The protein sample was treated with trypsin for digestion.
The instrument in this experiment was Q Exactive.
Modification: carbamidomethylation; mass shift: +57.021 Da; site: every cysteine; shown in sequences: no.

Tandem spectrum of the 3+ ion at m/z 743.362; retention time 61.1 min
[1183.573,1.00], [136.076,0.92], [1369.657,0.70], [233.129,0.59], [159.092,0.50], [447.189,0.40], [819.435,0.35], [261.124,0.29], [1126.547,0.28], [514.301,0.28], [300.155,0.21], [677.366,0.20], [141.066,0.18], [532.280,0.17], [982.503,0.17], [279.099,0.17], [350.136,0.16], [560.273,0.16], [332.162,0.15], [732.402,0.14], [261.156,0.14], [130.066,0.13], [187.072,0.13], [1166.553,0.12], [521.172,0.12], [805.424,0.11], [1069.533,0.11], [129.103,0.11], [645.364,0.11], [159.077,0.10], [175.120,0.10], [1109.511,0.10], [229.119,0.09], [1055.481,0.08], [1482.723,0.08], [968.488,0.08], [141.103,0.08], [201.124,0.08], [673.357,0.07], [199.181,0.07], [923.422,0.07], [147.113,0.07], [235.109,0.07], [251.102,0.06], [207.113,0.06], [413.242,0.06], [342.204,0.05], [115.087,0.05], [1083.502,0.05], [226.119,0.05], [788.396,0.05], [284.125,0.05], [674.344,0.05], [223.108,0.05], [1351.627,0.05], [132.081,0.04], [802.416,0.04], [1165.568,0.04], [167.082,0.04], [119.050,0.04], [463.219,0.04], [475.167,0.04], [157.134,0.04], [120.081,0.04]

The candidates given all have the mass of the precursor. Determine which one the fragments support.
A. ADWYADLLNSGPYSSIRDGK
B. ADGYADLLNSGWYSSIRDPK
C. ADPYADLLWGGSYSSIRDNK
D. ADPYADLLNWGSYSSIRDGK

Answer: C
Matched fragment ions of the b and y series: 2 for A, 2 for B, 15 for C and 7 for D.

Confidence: secure, 99%
Ions assigned: y1 +K (147.11) | y2 +N (261.16) | y4 +RD (532.28) | y5 +I (645.36) | y6 +S (732.40) | y7 +S (819.44) | y8 +Y (982.50) | y9 +S (1069.53) | y10 +G (1126.55) | y11 +G (1183.57) | y12 +W (1369.66) | y13 +L (1482.72) | b2 +AD (187.07) | b3 +P (284.13) | b4 +Y (447.19) | y1-H2O (129.10) | y7-NH3 (802.42) | y10-NH3 (1109.51) | y11-H2O (1165.57) | y11-NH3 (1166.55) | y12-H2O (1351.63) | a2 (159.08) | SI internal (201.12) | YA-CO internal (207.11) | SY-CO internal (223.11) | DL internal (229.12) | PY-CO internal (233.13) | YA internal (235.11) | SY internal (251.10) | PY internal (261.12) | ADL internal (300.16) | PYA internal (332.16) | DLL internal (342.20) | YAD internal (350.14) | ADLL internal (413.24) | YADL internal (463.22) | PYADL internal (560.27) | PYADLL internal (673.36) | immonium Y (136.08) | immonium W (159.09)